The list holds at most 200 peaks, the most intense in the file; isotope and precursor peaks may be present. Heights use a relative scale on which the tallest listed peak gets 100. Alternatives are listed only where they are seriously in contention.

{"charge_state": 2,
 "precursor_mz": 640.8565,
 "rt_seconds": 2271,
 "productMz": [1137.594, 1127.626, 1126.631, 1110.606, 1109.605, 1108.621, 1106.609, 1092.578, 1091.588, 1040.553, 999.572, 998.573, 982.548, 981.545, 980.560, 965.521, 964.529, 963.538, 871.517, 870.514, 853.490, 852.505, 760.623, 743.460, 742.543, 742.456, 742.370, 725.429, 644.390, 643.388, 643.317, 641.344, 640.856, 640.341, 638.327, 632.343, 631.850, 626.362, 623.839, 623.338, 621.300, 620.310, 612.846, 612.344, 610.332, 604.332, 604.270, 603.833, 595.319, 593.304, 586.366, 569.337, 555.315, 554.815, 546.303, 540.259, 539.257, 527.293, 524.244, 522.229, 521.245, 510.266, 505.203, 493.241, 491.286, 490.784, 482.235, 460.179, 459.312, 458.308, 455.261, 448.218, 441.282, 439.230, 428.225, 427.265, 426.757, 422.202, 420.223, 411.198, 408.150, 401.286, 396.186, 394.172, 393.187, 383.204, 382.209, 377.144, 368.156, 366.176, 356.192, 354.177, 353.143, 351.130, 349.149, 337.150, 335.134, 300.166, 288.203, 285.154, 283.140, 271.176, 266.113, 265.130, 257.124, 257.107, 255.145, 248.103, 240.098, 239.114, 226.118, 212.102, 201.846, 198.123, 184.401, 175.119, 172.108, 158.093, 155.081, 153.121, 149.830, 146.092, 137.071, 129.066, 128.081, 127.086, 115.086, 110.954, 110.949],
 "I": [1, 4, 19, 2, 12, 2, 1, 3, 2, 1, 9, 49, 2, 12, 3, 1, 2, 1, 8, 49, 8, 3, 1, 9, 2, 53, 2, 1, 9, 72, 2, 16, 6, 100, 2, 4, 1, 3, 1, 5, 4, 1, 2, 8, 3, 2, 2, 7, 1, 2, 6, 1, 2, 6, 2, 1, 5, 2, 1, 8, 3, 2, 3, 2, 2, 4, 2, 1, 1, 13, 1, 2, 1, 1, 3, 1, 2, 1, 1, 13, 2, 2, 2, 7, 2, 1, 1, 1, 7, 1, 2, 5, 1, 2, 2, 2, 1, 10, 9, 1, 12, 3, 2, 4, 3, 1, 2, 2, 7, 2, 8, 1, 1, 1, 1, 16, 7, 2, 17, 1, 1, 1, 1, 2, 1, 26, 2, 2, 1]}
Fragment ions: y1 = 175.119 | y2 = 288.203 | y3 = 401.286 | y4 = 458.308 | y5 = 586.366 | y6 = 643.388 | y7 = 742.456 | y8 = 870.514 | y9 = 998.573 | y10 = 1126.631 | y11^2+ = 612.344 | b2 = 155.081 | b3 = 283.140 | b4 = 411.198 | b5 = 539.257 | b6 = 638.327 | y1-NH3 = 158.093 | y2-NH3 = 271.176 | y4-NH3 = 441.282 | y5-NH3 = 569.337 | y6-NH3 = 626.362 | y7-NH3 = 725.429 | y8-NH3 = 853.490 | y9-NH3 = 981.545 | y10-NH3 = 1109.605 | y11-NH3^2+ = 603.833 | b2-H2O = 137.071 | b3-H2O = 265.130 | b3-NH3 = 266.113 | b4-H2O = 393.187 | b4-NH3 = 394.172 | b5-H2O = 521.245 | b5-NH3 = 522.229 | b6-H2O = 620.310 | b6-NH3 = 621.300 | a2 = 127.086 | a3 = 255.145 | a4 = 383.204 | a6 = 610.332 | precursor-H2O^2+ = 631.850 | precursor-NH3^2+ = 632.343 | precursor^2+ = 640.856 | internal-PQ-CO = 198.123 | internal-PQ = 226.118 | internal-QQ = 257.124 | internal-QVG = 285.154 | internal-PQQ = 354.177 | internal-QQV = 356.192 | internal-PQQQ = 482.235 | y4 iso1 = 459.312 | b5 iso1 = 540.259 | y11-NH3^2+ iso1 = 604.332 | y11^2+ iso1 = 612.846 | y6 iso1 = 644.390 | y7 iso1 = 743.460 | y8 iso1 = 871.517 | y9-NH3 iso1 = 982.548 | y9 iso1 = 999.572 | y10-NH3 iso1 = 1110.606 | y10 iso1 = 1127.626
Leading candidate: GPQQQVGQGIIR - 99%
Modifications: none | Monoisotopic mass: 1279.6997 Da | Mass error: -1.0 ppm | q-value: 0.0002 | From protein: (rape) hypothetical protein (BnaA01g24560D, A0A078H9R3) | Taxon: Brassica napus

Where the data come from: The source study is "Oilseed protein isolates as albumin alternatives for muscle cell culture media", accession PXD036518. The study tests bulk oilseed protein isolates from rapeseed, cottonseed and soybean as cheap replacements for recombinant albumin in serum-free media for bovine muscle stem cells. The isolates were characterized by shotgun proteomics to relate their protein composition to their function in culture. The sample: organism: Brassica napus; material: rapeseed protein isolate; extract: alkaline extraction, acid precipitation, soluble at pH 7.2, ultrafiltration 3 kDa. The sample was digested using trypsin. Which instrument and fragmentation? Orbitrap Exploris 480 and HCD.